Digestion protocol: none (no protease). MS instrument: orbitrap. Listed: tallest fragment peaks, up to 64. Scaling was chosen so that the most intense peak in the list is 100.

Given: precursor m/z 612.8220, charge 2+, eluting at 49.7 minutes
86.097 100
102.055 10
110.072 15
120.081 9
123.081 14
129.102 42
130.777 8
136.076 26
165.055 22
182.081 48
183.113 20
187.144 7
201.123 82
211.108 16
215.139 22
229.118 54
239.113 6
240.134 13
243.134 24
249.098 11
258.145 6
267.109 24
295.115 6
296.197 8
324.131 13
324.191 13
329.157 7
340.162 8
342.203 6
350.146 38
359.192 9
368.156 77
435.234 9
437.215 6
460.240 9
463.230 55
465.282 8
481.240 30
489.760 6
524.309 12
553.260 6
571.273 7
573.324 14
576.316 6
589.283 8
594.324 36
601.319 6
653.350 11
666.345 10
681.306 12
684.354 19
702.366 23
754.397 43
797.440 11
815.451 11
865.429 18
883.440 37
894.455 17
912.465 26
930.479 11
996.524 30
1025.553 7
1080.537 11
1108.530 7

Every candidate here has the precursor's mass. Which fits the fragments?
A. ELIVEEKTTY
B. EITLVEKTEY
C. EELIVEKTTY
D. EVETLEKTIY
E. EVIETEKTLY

The answer is E, EVIETEKTLY. Matches among the b and y ions: 2 for A, 2 for B, 1 for C, 6 for D and 9 for E.

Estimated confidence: 99%
Identified fragments: [(86.10, "Imm-L/I"), (201.12, "a2"), (229.12, "b2"), (182.08, "y1"), (754.40, "y6"), (883.44, "y7"), (996.52, "y8"), (912.47, "b8-H2O"), (136.08, "Imm-Y"), (243.13, "int. IE"), (215.14, "int. TL"), (865.43, "y7-H2O"), (211.11, "b2-H2O"), (240.13, "int. EK-H2O"), (324.19, "b3-H2O"), (524.31, "y4"), (930.48, "b8"), (653.35, "y5"), (102.06, "a1"), (460.24, "int. TEKT"), (359.19, "int. TEK"), (187.14, "int. TL-CO"), (1025.55, "b9-H2O"), (258.15, "int. EK"), (489.76, "y8-H2O++"), (342.20, "b3")]